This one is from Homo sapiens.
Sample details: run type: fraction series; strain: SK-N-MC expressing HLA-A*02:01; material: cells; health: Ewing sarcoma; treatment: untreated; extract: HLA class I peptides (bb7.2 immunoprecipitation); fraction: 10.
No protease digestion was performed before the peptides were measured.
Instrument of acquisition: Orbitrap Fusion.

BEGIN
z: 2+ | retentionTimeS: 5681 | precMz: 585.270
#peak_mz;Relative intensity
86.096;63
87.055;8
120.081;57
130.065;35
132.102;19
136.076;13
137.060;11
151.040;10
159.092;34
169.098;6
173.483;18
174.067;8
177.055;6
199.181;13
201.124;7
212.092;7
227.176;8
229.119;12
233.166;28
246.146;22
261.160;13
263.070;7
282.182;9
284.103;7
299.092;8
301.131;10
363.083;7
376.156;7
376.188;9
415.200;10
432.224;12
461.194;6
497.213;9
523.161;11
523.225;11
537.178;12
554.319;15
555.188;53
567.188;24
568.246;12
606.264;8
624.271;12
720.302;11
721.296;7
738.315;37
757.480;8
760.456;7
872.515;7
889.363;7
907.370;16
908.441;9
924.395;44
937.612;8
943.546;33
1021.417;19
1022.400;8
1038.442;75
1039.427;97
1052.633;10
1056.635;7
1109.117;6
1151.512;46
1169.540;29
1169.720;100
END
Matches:
1. FLDM[Oxidation]TNWNL (confident)
Calculated monoisotopic mass: 1168.5223 Da; Explained intensity: 46%; Backbone bonds with an ion: 7 of 8; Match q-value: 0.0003; Precursor neutral mass: 1168.525 Da; Order not fixed by the main ion series: F1-L2
Interpreted peaks: 86.10 = imm(L/I), 87.06 = imm(N), 120.08 = imm(F), 132.10 = y1, 159.09 = imm(W), 229.12 = y2-NH3, 233.17 = a2, 246.15 = y2, 261.16 = b2, 263.07 = int DM[Oxidation], 301.13 = int NW, 376.16 = int LDM[Oxidation], 376.19 = b3, 415.20 = y3-NH3, 432.22 = y3, 523.23 = b4, 606.26 = b5-H2O, 624.27 = b5, 720.30 = b6-H2O, 738.32 = b6, 907.37 = b7-NH3, 924.40 = b7, 1021.42 = b8-NH3, 1038.44 = b8, 1169.54 = precursor